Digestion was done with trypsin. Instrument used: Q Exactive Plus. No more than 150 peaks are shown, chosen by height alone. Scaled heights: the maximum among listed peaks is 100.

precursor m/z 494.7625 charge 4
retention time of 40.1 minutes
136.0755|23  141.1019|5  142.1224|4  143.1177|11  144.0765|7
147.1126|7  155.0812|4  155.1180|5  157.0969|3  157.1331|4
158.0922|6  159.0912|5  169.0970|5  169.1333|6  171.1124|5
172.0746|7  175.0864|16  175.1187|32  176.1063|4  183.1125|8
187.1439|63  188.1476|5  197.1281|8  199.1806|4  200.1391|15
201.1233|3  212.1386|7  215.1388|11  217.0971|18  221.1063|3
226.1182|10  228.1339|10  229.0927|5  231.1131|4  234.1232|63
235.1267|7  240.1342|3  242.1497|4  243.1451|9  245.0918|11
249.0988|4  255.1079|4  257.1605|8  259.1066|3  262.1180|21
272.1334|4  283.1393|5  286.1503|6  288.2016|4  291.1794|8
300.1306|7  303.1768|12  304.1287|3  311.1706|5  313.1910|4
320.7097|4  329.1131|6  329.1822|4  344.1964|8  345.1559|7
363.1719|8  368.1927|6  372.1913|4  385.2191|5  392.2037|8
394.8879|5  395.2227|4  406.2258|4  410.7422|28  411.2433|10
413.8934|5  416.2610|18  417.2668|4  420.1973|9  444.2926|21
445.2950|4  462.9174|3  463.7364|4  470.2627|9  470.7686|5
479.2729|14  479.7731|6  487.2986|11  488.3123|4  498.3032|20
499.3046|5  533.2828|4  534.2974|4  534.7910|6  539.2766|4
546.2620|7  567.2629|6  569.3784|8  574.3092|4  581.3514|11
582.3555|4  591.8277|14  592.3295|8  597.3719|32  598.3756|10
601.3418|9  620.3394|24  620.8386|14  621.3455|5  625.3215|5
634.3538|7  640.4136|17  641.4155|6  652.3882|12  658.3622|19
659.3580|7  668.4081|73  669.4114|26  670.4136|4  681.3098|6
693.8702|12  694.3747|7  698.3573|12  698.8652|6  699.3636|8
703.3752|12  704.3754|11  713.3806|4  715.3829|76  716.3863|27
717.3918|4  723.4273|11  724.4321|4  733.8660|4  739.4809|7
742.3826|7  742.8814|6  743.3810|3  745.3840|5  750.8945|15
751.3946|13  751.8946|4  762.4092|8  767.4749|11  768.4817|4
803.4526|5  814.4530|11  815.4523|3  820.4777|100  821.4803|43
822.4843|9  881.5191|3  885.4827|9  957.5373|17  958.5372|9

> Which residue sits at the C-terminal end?
Arginine, R.

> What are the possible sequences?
{"NFTINFGPQHPAAHGVLR": 0.99}

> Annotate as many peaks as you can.
y1-NH3 158.0922; y1 175.1187; a2 234.1232; a2 13C 235.1267; PAA internal 240.1342; b2-NH3 245.0918; b2 262.1180; GPQ internal 283.1393; y2 288.2016; y5++ 291.1794; TIN-H2O internal 311.1706; TIN internal 329.1822; b3-H2O 345.1559; y11+++ 394.8879; y11+++ 13C 395.2227; y8++ 410.7422; y8++ 13C 411.2433; y12+++ 413.8934; GPQH internal 420.1973; y4 444.2926; y4 13C 445.2950; y13+++ 462.9174; y9++ 479.2729; y9++ 13C 479.7731; PAAHGV internal 533.2828; y10-NH3++ 534.7910; y5 581.3514; y5 13C 582.3555; y11++ 591.8277; y11++ 13C 592.3295; y12++ 620.3394; y12++ 13C 620.8386; y12++ 13C2 621.3455; y6 652.3882; y13++ 693.8702; y13++ 13C 694.3747; y7 723.4273; y7 13C 724.4321; y14-NH3++ 742.3826; y14-NH3++ 13C 742.8814; y14-NH3++ 13C2 743.3810; y14++ 750.8945; y14++ 13C 751.3946; y14++ 13C2 751.8946; y8-NH3 803.4526; y8 820.4777; y8 13C 821.4803; y8 13C2 822.4843; y9 957.5373; y9 13C 958.5372